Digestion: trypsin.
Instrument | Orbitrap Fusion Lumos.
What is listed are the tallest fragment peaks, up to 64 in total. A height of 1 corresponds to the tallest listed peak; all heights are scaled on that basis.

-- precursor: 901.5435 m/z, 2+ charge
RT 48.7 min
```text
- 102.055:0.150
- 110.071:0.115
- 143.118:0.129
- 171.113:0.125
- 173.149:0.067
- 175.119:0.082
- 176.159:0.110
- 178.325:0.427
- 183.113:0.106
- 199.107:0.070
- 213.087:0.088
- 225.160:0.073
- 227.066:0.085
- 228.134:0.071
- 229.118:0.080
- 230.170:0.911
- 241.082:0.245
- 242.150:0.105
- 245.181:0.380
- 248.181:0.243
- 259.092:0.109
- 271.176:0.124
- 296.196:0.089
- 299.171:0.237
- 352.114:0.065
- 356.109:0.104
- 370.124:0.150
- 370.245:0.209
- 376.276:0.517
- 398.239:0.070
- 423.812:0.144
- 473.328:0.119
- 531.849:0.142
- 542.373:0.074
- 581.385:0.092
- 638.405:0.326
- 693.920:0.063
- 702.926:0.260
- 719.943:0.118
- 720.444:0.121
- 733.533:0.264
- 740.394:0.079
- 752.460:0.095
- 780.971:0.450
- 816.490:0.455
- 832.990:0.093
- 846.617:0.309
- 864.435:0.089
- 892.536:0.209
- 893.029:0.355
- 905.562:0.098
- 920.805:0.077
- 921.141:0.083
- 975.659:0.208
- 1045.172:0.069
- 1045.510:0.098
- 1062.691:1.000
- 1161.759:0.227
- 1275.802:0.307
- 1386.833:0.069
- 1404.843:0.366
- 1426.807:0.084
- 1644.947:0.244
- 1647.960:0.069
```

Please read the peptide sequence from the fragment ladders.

The precursor appears at m/z 901.5435 with charge 2+; its neutral mass is 1801.072 Da.

y ions read from the C-terminal end; the starting point is water plus a proton (19.018):
y1 376.276: +357.258 = K(+229.16)
y2 733.533: +357.257 = K(+229.16)
y3 846.617: +113.084 = L/I
y4 975.659: +129.042 = E
y5 1062.691: +87.032 = S
y6 1161.759: +99.068 = V
y7 1275.802: +114.043 = N
y8 1404.843: +129.041 = E
How far from the last y ion to MH+? 397.24 = a gap (residues unknown)

In the b series, reading runs from the N-terminus and begins at a proton (1.007):
b2 171.113: +170.106 = perhaps A + V, or G + L/I (order unknown)
b3 242.150: +71.037 = A
b4 299.171: +57.021 = G
b5 398.239: +99.068 = V
b? 740.394: +342.155 = a gap (residues unknown)
b? 1426.807: +686.413 = a gap (residues unknown)
Delta mass, final b ion to full peptide (MH+ minus water): 357.26 = K(+229.16)

Putting the steps together: (170.106 Da)AGVENVSELK(+229.16)K(+229.16). This is not a full sequence. Read L as L or I.

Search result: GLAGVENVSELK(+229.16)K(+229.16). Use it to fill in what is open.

170.106 Da is GL, whose residues add up to 170.106.
The whole peptide comes to 1801.071 Da, against 1801.072 measured.

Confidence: near certain, 99%
Fragment assignments:
| m/z | ion |
|---|---|
| 102.06 | imm. E |
| 143.12 | a2 |
| 171.11 | b2 |
| 228.13 | int. AGV |
| 229.12 | int. VE |
| 230.17 | cleaved tag |
| 242.15 | b3 |
| 271.18 | a4 |
| 299.17 | b4 |
| 370.25 | a5 |
| 376.28 | y1 |
| 398.24 | b5 |
| 581.39 | y6++ |
| 638.41 | y7++ |
| 693.92 | y8-H2O++ |
| 702.93 | y8++ |
| 733.53 | y2 |
| 740.39 | b8 |
| 752.46 | y9++ |
| 780.97 | y10++ |
| 816.49 | y11++ |
| 846.62 | y3 |
| 892.54 | prec-H2O++ |
| 893.03 | prec-NH3++ |
| 975.66 | y4 |
| 1062.69 | y5 |
| 1161.76 | y6 |
| 1275.80 | y7 |
| 1386.83 | y8-H2O |
| 1404.84 | y8 |
| 1426.81 | b12 |